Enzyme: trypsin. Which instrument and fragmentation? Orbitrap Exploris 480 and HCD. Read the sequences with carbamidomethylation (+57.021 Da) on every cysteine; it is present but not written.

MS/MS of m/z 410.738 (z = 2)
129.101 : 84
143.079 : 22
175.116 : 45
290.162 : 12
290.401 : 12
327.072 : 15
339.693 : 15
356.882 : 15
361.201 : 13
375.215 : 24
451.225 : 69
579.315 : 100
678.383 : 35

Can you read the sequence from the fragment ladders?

The precursor appears at m/z 410.738 with charge 2+; its neutral mass is 819.461 Da.

y series, reading in from the C-terminus, initial value water plus a proton (19.018):
y1 175.116: +156.098 = R
y3 451.225: +276.109 = possibly E + F
y4 579.315: +128.090 = K
y5 678.383: +99.068 = V
Mass difference, last y ion to MH+: 142.09 = perhaps A + A

From these steps alone: {142.09}VK{276.109}R.

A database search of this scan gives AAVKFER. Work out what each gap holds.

The gap of 142.09 is AA, calculated 142.074.
The gap of 276.109 is FE, calculated 276.111.
The peptide's calculated mass is 819.460 Da.

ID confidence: 99%
Annotated peaks: 175.12 = y1, 451.23 = y3, 579.32 = y4, 290.16 = y4++, 678.38 = y5, 339.69 = y5++, 375.22 = y6++, 143.08 = b2